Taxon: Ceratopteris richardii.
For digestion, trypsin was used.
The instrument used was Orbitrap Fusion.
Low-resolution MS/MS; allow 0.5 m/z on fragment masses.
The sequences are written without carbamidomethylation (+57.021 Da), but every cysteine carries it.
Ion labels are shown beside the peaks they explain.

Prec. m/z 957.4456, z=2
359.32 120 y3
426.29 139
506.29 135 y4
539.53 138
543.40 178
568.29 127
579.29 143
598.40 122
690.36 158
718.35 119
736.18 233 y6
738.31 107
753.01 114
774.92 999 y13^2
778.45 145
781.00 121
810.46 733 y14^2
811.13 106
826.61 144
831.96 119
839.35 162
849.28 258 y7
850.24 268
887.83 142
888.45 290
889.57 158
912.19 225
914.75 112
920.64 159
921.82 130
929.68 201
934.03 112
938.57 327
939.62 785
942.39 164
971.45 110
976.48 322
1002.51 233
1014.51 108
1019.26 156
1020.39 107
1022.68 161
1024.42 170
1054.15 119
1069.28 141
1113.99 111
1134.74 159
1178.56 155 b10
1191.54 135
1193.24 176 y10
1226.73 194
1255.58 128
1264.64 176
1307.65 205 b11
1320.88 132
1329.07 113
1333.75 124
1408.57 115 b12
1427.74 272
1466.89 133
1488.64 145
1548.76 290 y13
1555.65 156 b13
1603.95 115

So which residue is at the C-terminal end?
R, that is, arginine.

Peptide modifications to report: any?
Yes, the peptide has oxidation on M13.

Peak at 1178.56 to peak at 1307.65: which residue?
Gap 129.09: glutamate (E), residue mass 129.04.

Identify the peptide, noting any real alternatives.
- FFAPEEMNVLETM(+15.99)PSR (secure)

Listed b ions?
b10, b11, b12 and b13.

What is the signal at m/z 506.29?
Assignment for m/z 506.29: y4, i.e. the last 4 residues (MPSR), charge 1+.